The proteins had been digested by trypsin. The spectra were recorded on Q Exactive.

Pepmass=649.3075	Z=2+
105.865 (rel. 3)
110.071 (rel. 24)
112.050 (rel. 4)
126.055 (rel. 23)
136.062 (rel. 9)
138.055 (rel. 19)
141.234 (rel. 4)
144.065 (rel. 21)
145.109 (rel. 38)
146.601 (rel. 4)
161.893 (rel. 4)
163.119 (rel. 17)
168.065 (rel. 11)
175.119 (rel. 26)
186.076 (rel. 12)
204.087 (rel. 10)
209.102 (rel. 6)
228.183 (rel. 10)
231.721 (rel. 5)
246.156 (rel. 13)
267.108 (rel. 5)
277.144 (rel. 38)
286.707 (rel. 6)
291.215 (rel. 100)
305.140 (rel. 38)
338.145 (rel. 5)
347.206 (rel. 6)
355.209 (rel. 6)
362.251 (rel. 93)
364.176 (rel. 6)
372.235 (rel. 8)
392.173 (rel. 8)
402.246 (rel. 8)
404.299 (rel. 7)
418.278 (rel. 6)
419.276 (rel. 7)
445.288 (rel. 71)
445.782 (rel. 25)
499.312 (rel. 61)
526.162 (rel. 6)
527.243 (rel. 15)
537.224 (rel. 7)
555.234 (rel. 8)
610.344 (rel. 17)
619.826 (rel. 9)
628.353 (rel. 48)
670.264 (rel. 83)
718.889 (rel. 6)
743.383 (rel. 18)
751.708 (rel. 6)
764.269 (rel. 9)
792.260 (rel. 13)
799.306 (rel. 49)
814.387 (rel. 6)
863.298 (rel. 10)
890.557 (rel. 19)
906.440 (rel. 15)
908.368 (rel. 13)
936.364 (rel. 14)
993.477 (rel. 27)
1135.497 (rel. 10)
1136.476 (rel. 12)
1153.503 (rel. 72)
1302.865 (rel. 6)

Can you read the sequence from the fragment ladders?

From precursor m/z 649.3075 and charge 2+, the neutral mass comes to 1296.600 Da.

y series | from C-terminus | start H2O + H+ (19.018):
y1 291.215: +272.197 = K(+144.10)
y2 362.251: +71.036 = A
y3 499.312: +137.061 = H
y4 628.353: +129.041 = E
y5 743.383: +115.030 = D
y6 906.440: +163.057 = Y
y7 993.477: +87.037 = S
The gap from the last y ion to the whole peptide (MH+) is 304.13, which corresponds to C(+57.02) with the terminal +144.10

b series, read from the N-terminus, beginning at a proton (1.007):
b1 305.140: +304.133 = C(+57.02) with the terminal +144.10
b2 392.173: +87.033 = S
b3 555.234: +163.061 = Y
b4 670.264: +115.030 = D
b5 799.306: +129.042 = E
b6 936.364: +137.058 = H
What is left from the last b ion to MH+ less water: 343.23 = a gap that may be A + K(+144.10) (this step gives no order)

It matches (itraq4)-C(cam)SYDEHAK(itraq4), which is 1296.601 Da by calculation.

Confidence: 0.99
Annotation: imm(H) (110.071), cleaved tag (145.109), internal HA (209.102), internal EH (267.108), a1 (277.144), y1 (291.215), b1 (305.140), internal EHA (338.145), y2 (362.251), a2 (364.176), b2 (392.173), y3 (499.312), a3 (527.243), b3-H2O (537.224), b3 (555.234), y4-H2O (610.344), y4 (628.353), b4 (670.264), y5 (743.383), b5 (799.306), y6 (906.440), a6 (908.368), b6 (936.364), y7 (993.477)